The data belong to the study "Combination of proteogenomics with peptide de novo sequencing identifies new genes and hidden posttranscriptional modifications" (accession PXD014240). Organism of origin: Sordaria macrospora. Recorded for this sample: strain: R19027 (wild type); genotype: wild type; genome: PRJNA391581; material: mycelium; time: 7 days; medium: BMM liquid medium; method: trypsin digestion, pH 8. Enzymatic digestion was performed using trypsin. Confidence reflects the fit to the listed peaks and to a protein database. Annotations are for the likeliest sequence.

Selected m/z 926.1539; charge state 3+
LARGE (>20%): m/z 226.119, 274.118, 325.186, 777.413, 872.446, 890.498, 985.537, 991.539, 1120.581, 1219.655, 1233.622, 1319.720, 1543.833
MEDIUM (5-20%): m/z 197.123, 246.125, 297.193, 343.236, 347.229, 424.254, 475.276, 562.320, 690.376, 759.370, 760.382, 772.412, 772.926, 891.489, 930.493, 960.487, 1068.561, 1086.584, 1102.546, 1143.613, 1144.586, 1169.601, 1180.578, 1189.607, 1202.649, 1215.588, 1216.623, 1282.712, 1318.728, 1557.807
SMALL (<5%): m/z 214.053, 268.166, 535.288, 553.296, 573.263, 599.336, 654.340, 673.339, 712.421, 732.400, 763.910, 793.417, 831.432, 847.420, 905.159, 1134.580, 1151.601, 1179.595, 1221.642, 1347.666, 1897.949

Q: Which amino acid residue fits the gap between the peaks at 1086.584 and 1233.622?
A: Taking the difference yields 147.038, in agreement with methionine (M) with oxidation, residue mass 147.035.

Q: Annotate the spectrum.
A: 347.229: y(3) | 562.320: y(5) | 690.376: y(6) | 777.413: y(7) | 890.498: y(8) | 991.539: y(9) | 1120.581: y(10) | 1219.655: y(11) | 1318.728: y(12) | 1543.833: y(14) | 772.412: y(14)++ | 274.118: b(2) | 759.370: b(6) | 872.446: b(7) | 985.537: b(8) | 1086.584: b(9) | 1233.622: b(10) | 1557.807: b(13) | 1151.601: b(20)++ | 760.382: y(7)-NH3 | 763.910: y(14)-NH3++ | 1068.561: b(9)-H2O | 535.288: b(9)-NH3++ | 246.125: a(2) | 226.119: internal-PQ | 325.186: internal-PQV | 424.254: internal-PQVV | 553.296: internal-PQVVE

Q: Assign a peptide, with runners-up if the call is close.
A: SWLDKELITM(+15.99)PQVVETLSQSQSIK - 99%

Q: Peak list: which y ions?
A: y3, y5, y6, y7, y8, y9, y10, y11, y12 and y14.